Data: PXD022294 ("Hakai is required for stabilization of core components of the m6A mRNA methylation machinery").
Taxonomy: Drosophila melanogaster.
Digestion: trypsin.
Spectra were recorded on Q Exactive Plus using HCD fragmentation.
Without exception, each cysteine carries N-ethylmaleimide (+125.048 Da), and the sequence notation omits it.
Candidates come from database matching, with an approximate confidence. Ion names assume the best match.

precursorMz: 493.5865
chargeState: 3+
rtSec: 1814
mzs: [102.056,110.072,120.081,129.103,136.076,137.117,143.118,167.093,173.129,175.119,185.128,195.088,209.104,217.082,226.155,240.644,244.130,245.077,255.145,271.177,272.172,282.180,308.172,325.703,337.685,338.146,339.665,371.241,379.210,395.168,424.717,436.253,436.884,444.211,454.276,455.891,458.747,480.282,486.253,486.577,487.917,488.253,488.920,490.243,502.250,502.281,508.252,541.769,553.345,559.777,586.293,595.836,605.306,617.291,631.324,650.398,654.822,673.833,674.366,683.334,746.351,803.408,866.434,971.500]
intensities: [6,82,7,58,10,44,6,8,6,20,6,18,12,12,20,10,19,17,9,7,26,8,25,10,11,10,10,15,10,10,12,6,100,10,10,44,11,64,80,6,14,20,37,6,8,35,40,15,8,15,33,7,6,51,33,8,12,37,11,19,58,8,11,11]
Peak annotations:
y1 +R 175.119
y2 +P 272.172
y3 +V 371.241
y4 +M 502.281
y5 +E 631.324
y6 +D 746.351
y8 +PK 971.500
y8^2+ 486.253
y10^2+ +AE 586.293
y11^2+ +H 654.822
y11^3+ 436.884
y12^2+ +G 683.334
y12^3+ 455.891
b3 +LGH 308.172
b4 +A 379.210
b5 +E 508.252
b6 +P 605.306
b8^2+ +KD 424.717
y2-NH3 255.145
y9-H2O^2+ 541.769
b5-H2O 490.243
a2 143.118
int GH-CO 167.093
int GH 195.088
int HA 209.104
int DE-CO 217.082
int PK 226.155
int KD 244.130
int DE 245.077
int HAE 338.146
int GHAE 395.168
imm. E 102.056
imm. H 110.072
Shortlist:
1. LGHAEPKDEMVPR (prob. 99%)
Modified residues: none; Formula: C63H103N19O20S; Theoretical neutral mass: 1477.7347 Da; Share of listed intensity explained: 61%; Cleavages seen: 12 of 12; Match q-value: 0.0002; Protein: CG9135 protein (Dmel\CG9135, Q9VMI5); Protein positions: 329-341; Protein's organism: Drosophila melanogaster